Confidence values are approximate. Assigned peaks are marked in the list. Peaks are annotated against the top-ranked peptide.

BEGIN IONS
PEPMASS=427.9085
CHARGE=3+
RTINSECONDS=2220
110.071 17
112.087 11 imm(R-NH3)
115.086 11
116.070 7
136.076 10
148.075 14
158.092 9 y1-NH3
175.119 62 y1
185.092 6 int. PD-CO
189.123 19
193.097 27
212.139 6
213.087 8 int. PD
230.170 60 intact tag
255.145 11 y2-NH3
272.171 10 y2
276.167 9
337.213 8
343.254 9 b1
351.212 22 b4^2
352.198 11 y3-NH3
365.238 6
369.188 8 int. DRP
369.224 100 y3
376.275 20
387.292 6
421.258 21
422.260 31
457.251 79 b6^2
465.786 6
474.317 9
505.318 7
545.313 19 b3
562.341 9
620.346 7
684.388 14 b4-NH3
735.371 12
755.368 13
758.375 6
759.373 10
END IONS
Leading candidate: [TMT6plex]-ISDRPDPPR
Posterior probability: 0.99
Calculated monoisotopic mass: 1280.7040 Da
Precursor error: -0.2 ppm
Bond coverage: 6 of 8
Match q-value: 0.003
Protein's organism: Drosophila melanogaster
Order not shown by the fragments: S2-D3, P5-D6

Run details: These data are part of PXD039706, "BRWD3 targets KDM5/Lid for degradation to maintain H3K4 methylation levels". The sample material stems from Drosophila melanogaster. Sample details: material: embryos; time: 18-24 h after egg laying; extract: anti-HA immunoprecipitation; mixed conditions: BRWD3-HA IP and Oregon-R control IP, 3 replicates each. The peptides come from proteins digested with trypsin. The instrument in this experiment was Orbitrap Fusion; ions were fragmented by HCD.